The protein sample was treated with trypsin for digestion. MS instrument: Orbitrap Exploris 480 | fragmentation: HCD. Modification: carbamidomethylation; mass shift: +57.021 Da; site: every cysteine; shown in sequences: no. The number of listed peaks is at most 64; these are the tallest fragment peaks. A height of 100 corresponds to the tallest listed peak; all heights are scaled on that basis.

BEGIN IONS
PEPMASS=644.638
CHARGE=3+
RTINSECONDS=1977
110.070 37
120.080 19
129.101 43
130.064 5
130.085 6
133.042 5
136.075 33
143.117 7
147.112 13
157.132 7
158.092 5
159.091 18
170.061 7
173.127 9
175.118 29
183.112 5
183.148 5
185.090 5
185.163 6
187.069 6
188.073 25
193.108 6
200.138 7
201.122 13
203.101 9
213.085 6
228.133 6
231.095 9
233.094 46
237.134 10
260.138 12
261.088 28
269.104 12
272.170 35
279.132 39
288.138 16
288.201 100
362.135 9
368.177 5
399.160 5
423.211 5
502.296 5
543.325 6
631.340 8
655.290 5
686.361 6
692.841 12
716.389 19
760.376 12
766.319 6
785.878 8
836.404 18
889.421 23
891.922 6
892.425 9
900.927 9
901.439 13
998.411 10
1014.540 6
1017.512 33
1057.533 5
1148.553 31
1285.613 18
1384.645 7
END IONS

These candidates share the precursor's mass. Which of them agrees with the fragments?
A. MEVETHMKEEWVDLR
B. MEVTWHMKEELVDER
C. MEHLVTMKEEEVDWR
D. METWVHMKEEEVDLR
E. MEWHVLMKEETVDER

D, sequence METWVHMKEEEVDLR. Series b and y, matched ions: 6 for A, 10 for B, 4 for C, 15 for D and 4 for E.

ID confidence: 99%
Marked peaks: 175.118 y1 | 288.201 y2 | 502.296 y4 | 631.340 y5 | 760.376 y6 | 889.421 y7 | 1017.512 y8 | 1148.553 y9 | 1285.613 y10 | 692.841 y11^2 | 785.878 y12^2 | 836.404 y13^2 | 900.927 y14^2 | 261.088 b2 | 362.135 b3 | 158.092 y1-17 | 891.922 y14-18^2 | 233.094 a2 | 203.101 int. ET-28 | 213.085 int. ET-18 | 231.095 int. ET | 237.134 int. VH | 269.104 int. HM | 423.211 int. WVH | 110.070 imm. H | 159.091 imm. W | 892.425 y14-18^2 M+1